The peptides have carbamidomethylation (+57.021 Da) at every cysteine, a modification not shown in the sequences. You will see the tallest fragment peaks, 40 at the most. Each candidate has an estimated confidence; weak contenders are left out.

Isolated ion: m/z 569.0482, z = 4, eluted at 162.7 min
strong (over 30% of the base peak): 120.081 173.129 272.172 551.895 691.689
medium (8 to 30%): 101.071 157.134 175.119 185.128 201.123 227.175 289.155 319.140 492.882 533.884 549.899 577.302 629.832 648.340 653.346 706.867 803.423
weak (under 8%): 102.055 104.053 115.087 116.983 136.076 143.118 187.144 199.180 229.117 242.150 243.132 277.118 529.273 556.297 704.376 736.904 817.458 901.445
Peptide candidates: {"SLDFREIGPFQLEPSREPR": "probable"}
PTMs: none
Formula: C101H157N29O31
Mass error: +1.6 ppm
From protein: Rabenosyn-5 (RBSN, Q9H1K0)
Neutral mass: 2272.164 Da
Interpreted peaks: y1 (175.119); y2 (272.172); y9++ (556.297); y10++ (629.832); y12++ (706.867); y16+++ (653.346); y17+++ (691.689); b2 (201.123); b8-NH3 (901.445); a2 (173.129); int(LD) (229.117); int(QL) (242.150); int(EI) (243.132); imm. Q (101.071); imm. E (102.055); imm. F (120.081)

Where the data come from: The sample comes from Homo sapiens. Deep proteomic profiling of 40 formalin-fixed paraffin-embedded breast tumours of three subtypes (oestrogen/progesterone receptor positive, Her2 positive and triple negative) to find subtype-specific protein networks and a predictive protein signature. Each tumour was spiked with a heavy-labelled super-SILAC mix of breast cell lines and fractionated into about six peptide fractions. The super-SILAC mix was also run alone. Experimental condition: material: breast tumour tissue (FFPE) spiked with super-SILAC mix. Protein cleavage by trypsin. These are HCD spectra.